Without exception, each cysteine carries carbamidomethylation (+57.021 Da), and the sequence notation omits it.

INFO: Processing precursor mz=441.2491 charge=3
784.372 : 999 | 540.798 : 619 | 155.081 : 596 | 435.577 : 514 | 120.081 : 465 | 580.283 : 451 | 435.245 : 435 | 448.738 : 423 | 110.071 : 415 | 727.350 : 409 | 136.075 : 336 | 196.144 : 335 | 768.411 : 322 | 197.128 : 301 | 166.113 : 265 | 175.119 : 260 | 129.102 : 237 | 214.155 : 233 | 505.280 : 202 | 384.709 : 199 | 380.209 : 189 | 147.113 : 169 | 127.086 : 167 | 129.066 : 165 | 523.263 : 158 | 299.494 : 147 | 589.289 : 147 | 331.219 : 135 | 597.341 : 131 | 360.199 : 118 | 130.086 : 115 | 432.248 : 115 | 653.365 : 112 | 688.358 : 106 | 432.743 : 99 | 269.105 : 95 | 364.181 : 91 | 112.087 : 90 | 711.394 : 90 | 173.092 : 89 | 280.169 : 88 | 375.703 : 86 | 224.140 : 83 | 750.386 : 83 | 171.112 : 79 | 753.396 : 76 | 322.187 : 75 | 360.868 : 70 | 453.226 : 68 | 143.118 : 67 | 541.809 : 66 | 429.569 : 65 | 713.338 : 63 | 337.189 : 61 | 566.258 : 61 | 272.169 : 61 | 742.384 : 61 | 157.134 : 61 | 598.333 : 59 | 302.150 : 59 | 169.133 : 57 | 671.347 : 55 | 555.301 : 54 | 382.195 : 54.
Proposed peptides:
1) QIALHAELDRR (near certain)
Mods: none
Molecular formula: C56H96N20O17
Calculated mass: 1320.7262 Da
Matched intensity: 36%
Backbone bonds with an ion: 8 of 10
Order not shown by the fragments: A6-E7, L8-D9
Annotation:
784.372 : 999 [none] | 540.798 : 619 [y9++] | 155.081 : 596 [none] | 435.577 : 514 [prec-NH3+++] | 120.081 : 465 [none] | 580.283 : 451 [none] | 435.245 : 435 [prec-H2O+++] | 448.738 : 423 [y7++] | 110.071 : 415 [immonium H] | 727.350 : 409 [none] | 136.075 : 336 [none] | 196.144 : 335 [none] | 768.411 : 322 [none] | 197.128 : 301 [none] | 166.113 : 265 [y2++] | 175.119 : 260 [y1+] | 129.102 : 237 [none] | 214.155 : 233 [a2+] | 505.280 : 202 [y8++] | 384.709 : 199 [none] | 380.209 : 189 [y6++] | 147.113 : 169 [none] | 127.086 : 167 [none] | 129.066 : 165 [none] | 523.263 : 158 [none] | 299.494 : 147 [none] | 589.289 : 147 [none] | 331.219 : 135 [y2+] | 597.341 : 131 [y10++] | 360.199 : 118 [none] | 130.086 : 115 [none] | 432.248 : 115 [none] | 653.365 : 112 [none] | 688.358 : 106 [none] | 432.743 : 99 [none] | 269.105 : 95 [none] | 364.181 : 91 [none] | 112.087 : 90 [immonium R-NH3] | 711.394 : 90 [none] | 173.092 : 89 [none] | 280.169 : 88 [y4++] | 375.703 : 86 [none] | 224.140 : 83 [b2-H2O+] | 750.386 : 83 [none] | 171.112 : 79 [none] | 753.396 : 76 [none] | 322.187 : 75 [int ALH] | 360.868 : 70 [y9+++] | 453.226 : 68 [none] | 143.118 : 67 [none] | 541.809 : 66 [none] | 429.569 : 65 [none] | 713.338 : 63 [none] | 337.189 : 61 [y8+++] | 566.258 : 61 [none] | 272.169 : 61 [none] | 742.384 : 61 [y6-NH3+] | 157.134 : 61 [none] | 598.333 : 59 [none] | 302.150 : 59 [none] | 169.133 : 57 [none] | 671.347 : 55 [y5-NH3+] | 555.301 : 54 [none] | 382.195 : 54 [none].

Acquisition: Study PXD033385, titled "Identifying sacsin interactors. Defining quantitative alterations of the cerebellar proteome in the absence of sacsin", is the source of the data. Species in the dataset: Homo sapiens and Mus musculus. Sample details: strain: C57BL/6; material: cerebellum; genotype: wild type; extract: whole tissue lysate (8 M urea); method: Orbitrap Exploris 480. Digestion was done with trypsin. Fragmented by HCD.